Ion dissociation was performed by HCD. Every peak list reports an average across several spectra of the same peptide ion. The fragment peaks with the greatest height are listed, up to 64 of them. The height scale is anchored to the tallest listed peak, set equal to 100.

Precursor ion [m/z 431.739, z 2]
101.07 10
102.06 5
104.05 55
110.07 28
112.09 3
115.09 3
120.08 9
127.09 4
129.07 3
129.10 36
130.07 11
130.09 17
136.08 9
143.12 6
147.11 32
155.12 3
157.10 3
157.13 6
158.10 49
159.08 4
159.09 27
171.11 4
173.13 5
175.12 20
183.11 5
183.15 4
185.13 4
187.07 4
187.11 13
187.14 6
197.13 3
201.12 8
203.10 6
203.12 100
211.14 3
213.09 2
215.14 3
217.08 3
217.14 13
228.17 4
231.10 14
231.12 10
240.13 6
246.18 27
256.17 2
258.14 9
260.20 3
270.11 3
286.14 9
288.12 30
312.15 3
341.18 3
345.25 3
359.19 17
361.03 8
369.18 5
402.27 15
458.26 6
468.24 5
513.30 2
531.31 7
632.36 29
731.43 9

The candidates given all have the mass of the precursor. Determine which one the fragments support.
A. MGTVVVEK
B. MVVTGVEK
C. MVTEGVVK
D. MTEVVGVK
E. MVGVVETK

(C)
Series b and y, matched ions: 2 for A, 4 for B, 8 for C, 4 for D and 4 for E.

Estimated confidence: secure, 99%
Peak assignments: 203.12 (a2+); 104.05 (imm M); 129.10 (y1-H2O+); 147.11 (y1+); 288.12 (TEG internal); 632.36 (y6+); 246.18 (y2+); 130.09 (y1-NH3+); 402.27 (y4+); 231.10 (TE internal); 231.12 (b2+); 731.43 (y7+); 286.14 (EGV internal); 201.12 (VT internal); 531.31 (y5+); 203.10 (TE-CO internal); 102.06 (imm E); 183.11 (VT-H2O internal); 173.13 (VT-CO internal); 187.07 (EG internal); 159.08 (EG-CO internal); 228.17 (y2-H2O+); 157.10 (GV internal); 270.11 (TEG-H2O internal); 345.25 (y3+); 256.17 (GVV internal); 213.09 (TE-H2O internal); 513.30 (y5-H2O+)